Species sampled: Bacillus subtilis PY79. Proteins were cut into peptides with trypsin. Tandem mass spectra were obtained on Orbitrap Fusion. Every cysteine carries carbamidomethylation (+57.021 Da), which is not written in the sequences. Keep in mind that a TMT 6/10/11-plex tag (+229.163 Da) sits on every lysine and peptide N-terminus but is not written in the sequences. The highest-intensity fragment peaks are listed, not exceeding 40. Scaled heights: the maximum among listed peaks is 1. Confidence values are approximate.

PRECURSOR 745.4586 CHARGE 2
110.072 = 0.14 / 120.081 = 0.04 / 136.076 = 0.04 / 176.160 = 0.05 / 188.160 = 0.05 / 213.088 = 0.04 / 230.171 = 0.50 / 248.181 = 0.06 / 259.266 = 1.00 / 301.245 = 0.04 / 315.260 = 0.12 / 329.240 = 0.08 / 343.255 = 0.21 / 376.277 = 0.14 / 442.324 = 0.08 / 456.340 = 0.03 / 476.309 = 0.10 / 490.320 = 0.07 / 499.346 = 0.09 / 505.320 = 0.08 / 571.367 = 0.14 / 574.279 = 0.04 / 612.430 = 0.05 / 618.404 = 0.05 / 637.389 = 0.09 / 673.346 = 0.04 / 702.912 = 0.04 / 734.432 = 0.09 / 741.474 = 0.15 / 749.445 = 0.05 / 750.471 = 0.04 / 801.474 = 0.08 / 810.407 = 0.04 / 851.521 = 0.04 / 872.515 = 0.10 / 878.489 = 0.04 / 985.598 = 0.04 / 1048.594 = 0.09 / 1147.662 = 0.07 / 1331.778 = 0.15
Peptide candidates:
  LVGLEMIEK (prob. 99%)
Modifications: only the fixed ones; Calculated mass: 1488.8991 Da; Precursor error: +2.4 ppm; Intensity explained: 42%; Bonds covered: 8 of 8; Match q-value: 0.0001; From protein: Aminomethyltransferase (gcvT, P54378); Protein positions: 285-293; Observed mass: 1488.903 Da
Ions assigned:
230.171	tag ion
343.255	b1
741.474	b5
376.277	y1
315.260	a1
872.515	b6
499.346	b3
1048.594	y7
442.324	b2
505.320	y2
1147.662	y8
612.430	b4
618.404	y3
749.445	y4
985.598	b7
878.489	y5